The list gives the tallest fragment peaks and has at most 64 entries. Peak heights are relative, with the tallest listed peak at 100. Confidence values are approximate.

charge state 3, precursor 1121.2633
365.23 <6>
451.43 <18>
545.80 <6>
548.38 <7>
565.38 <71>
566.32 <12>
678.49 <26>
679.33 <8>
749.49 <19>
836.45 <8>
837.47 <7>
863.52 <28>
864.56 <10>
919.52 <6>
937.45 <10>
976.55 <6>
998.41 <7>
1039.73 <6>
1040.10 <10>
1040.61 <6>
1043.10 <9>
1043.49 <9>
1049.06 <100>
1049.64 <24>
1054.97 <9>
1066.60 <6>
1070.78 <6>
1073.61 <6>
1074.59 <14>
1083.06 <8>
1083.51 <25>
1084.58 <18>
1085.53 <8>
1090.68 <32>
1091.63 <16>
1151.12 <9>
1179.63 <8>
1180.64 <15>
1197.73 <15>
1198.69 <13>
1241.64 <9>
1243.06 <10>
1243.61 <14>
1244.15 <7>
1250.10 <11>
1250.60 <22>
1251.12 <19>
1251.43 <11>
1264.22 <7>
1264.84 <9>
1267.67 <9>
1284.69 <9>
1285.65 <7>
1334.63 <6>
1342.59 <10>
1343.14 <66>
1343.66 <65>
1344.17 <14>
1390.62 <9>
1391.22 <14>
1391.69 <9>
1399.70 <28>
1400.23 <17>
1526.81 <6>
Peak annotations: 451.43 = y1 | 678.49 = y3 | 749.49 = y4 | 863.52 = y5 | 976.55 = y6 | 1090.68 = y7 | 545.80 = y7++ | 1039.73 = y17++ | 1083.51 = y18++ | 836.45 = b9 | 937.45 = b10 | 1197.73 = b12 | 1284.69 = b13 | 1526.81 = b16 | 1250.60 = b25++ | 1343.14 = b27++ | 548.38 = y2-NH3 | 1073.61 = y7-NH3 | 919.52 = b10-H2O | 1066.60 = b11-H2O | 1179.63 = b12-H2O | 565.38 = y2 or b6 | 1399.70 = b28++ or y24++ | 679.33 = y3 13C | 864.56 = y5 13C | 1091.63 = y7 13C | 1198.69 = b12 13C | 1285.65 = b13 13C
Hits:
* TVPPAVTGITFLSGGQSEEEASINLNAINK(tmtpro) [high, 90%]
Mods: a TMTpro tag on K30
Error: -1.7 ppm
Explained intensity: 48%
Bonds covered: 11 of 29
Order not shown by the fragments: T1-I9, F11-L12, G14-Q16, S17-I23, I28-N29

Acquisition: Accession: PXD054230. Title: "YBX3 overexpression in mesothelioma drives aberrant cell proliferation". The sample under study is from Homo sapiens. Experimental condition: material: cultured cells; mixed conditions: mesothelioma patient-derived cell lines 7T, 8T, 13T and healthy primary control cells. The proteins had been digested by trypsin. Precursors were fragmented using CID; instrument: Orbitrap Fusion Lumos. Fragments were measured at unit resolution, so match them within 0.5 m/z.